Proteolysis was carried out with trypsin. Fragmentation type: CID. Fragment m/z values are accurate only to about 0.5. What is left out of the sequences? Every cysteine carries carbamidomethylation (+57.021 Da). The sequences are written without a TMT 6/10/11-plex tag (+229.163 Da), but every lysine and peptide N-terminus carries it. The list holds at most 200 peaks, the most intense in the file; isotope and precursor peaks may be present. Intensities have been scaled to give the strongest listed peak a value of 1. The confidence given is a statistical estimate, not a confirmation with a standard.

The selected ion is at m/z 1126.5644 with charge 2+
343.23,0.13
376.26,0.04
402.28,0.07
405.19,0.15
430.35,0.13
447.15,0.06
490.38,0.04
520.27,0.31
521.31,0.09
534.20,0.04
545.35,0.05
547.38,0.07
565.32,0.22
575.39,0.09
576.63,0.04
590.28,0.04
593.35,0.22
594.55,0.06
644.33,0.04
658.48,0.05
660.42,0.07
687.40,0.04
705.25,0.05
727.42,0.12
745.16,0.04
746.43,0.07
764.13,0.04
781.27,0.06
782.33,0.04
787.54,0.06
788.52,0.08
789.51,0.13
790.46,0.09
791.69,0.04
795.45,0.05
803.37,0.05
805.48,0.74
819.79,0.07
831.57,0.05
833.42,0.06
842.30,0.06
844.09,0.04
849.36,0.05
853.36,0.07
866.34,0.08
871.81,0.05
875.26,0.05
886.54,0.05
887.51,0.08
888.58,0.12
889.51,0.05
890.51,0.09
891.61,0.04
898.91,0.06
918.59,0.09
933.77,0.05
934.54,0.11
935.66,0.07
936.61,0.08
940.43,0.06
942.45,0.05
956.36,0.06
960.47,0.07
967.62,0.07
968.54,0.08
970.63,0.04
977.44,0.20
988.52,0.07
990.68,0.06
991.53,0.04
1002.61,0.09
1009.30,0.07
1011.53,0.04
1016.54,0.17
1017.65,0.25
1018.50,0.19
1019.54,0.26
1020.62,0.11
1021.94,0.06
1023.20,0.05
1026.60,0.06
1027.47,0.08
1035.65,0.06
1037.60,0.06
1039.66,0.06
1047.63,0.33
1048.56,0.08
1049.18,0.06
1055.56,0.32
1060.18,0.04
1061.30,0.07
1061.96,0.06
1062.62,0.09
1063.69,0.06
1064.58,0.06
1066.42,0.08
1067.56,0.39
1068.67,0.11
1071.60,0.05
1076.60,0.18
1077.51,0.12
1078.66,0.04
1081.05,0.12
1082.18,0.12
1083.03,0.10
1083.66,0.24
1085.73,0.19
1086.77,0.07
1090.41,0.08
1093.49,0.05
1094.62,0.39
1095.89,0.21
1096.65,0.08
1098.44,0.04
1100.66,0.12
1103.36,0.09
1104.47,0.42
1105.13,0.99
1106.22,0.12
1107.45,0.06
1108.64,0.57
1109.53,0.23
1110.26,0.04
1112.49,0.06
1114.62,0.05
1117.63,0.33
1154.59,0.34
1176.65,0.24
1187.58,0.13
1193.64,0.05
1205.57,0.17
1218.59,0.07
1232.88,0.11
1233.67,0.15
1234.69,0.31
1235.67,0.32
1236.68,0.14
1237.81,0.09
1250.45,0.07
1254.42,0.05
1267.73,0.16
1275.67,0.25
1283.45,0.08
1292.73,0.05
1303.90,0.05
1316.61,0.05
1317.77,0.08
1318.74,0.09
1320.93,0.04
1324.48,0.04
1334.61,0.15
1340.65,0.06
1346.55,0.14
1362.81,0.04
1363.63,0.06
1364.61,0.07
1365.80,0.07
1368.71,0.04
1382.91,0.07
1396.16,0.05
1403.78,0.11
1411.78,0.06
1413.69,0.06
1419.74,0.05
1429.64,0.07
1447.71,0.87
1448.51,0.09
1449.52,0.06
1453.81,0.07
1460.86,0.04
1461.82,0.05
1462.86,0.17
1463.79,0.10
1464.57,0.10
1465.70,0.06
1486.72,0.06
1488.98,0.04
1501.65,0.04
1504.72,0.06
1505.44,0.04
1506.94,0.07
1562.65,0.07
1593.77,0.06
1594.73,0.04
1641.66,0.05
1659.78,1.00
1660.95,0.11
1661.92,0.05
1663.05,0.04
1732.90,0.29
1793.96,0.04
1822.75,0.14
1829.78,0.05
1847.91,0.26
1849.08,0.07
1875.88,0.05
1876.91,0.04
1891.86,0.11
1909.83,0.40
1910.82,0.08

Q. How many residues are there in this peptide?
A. Its length is 17 residues.

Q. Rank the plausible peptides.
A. ISYPDLEEVQTLDDTER
Probability: 99%

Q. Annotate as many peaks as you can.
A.
- 1659.78: y14
- 1447.71: y12
- 805.48: b5
- 1909.83: y16
- 1047.63: b7
- 1117.63: prec-H2O^2+
- 520.27: y4
- 1732.90: b13
- 1847.91: b14
- 1019.54: a7
- 1275.67: b9
- 1176.65: b8
- 565.32: a3
- 593.35: b3
- 977.44: y8
- 1076.60: y9
- 1205.57: y10
- 1334.61: y11
- 405.19: y3
- 1822.75: y15
- 343.23: b1
- 430.35: b2
- 1187.58: y10-H2O
- 1077.51: y9 iso1
- 1403.78: b10
- 1660.95: y14 iso1
- 1891.86: y16-H2O
- 575.39: b3-H2O
- 890.51: a6
- 1448.51: y12 iso1
- 918.59: b6
- 521.31: y4 iso1
- 1048.56: b7 iso1
- 1910.82: y16 iso1
- 960.47: y8-NH3
- 1562.65: y13
- 402.28: a2
- 1849.08: b14 iso1
- 1504.72: b11
- 1486.72: b11-H2O
- 1316.61: y11-H2O
- 849.36: y7

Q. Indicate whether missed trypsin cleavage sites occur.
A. The peptide contains none.

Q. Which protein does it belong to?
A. Deoxyuridine 5'-triphosphate nucleotidohydrolase (Dut, Q9CQ43), residues 135 to 151.

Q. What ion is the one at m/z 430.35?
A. Assignment for m/z 430.35: b2, i.e. the first 2 residues (IS), charge 1+.

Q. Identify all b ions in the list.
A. b1, b2, b3, b5, b6, b7, b8, b9, b10, b11, b13 and b14.